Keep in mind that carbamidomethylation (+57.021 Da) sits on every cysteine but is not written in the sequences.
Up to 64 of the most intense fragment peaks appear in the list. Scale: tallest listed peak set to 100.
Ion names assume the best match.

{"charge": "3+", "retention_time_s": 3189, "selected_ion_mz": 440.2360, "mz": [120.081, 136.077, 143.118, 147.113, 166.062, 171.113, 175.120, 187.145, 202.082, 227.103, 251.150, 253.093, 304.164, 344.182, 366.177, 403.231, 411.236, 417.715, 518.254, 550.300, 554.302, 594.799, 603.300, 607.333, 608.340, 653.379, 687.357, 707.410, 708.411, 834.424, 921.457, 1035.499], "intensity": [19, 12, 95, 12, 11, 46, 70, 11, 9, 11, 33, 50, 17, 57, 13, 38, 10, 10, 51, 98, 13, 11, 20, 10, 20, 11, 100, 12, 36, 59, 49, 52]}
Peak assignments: y1 +R 175.120, y2 +E 304.164, y3 +V 403.231, y4 +F 550.300, y5 +H 687.357, y5²⁺ 344.182, y6 +F 834.424, y6²⁺ 417.715, y7 +S 921.457, y8 +N 1035.499, y8²⁺ 518.254, y10²⁺ +GL 603.300, b2 +IG 171.113, y10-NH3²⁺ 594.799, a2 143.118, NS internal 202.082, imm F 120.081
Peptide: IGLNSFHFVER, high, 99%
Precursor error: +2.4 ppm | Explained intensity: 75% | Cleavages seen: 10 of 10 | Protein match: Probable peptidoglycan glycosyltransferase FtsW (ftsW, Q57C77) | Measured neutral mass: 1317.686 Da

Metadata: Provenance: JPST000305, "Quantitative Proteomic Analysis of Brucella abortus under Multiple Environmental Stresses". The specimen is from Brucella abortus. Sample details: strain: 104-M; material: cells. Digestion: trypsin. The data come from Q Exactive.